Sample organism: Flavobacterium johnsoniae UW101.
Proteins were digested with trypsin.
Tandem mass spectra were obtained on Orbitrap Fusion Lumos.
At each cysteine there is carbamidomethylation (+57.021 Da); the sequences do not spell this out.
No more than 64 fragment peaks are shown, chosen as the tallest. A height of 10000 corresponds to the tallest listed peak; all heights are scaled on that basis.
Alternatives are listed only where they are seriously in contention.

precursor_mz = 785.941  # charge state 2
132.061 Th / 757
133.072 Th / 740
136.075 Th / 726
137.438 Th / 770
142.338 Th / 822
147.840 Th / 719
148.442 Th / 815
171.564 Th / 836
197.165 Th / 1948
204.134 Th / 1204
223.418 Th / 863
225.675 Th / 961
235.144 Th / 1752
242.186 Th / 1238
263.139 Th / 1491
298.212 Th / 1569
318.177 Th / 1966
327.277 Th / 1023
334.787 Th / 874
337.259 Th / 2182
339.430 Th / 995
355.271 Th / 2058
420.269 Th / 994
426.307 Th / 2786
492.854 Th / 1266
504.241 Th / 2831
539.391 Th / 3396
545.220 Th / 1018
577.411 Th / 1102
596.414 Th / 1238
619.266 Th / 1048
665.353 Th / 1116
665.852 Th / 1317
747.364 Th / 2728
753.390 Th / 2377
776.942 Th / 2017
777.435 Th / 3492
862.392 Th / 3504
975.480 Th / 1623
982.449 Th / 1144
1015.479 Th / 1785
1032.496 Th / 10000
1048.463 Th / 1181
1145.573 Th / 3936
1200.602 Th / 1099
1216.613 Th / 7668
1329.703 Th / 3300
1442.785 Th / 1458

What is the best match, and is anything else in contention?
KLIALGIDKDGENGK
Est. probability: 0.99
Other possibilities: none close

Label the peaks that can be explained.
204.134 (y2+) | 242.186 (b2+) | 298.212 (int. LIA) | 318.177 (y3+) | 327.277 (a3+) | 337.259 (b3-H2O+) | 355.271 (b3+) | 426.307 (b4+) | 504.241 (y5+) | 539.391 (b5+) | 596.414 (b6+) | 619.266 (y6+) | 665.353 (y13++) | 665.852 (y13++ isotope) | 747.364 (y7+) | 776.942 (precursor-H2O++) | 777.435 (precursor-NH3++) | 862.392 (y8+) | 975.480 (y9+) | 1015.479 (y10-NH3+) | 1032.496 (y10+) | 1145.573 (y11+) | 1216.613 (y12+) | 1329.703 (y13+) | 1442.785 (y14+)

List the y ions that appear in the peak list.
y2, y3, y5, y6, y7, y8, y9, y10, y11, y12, y13 and y14.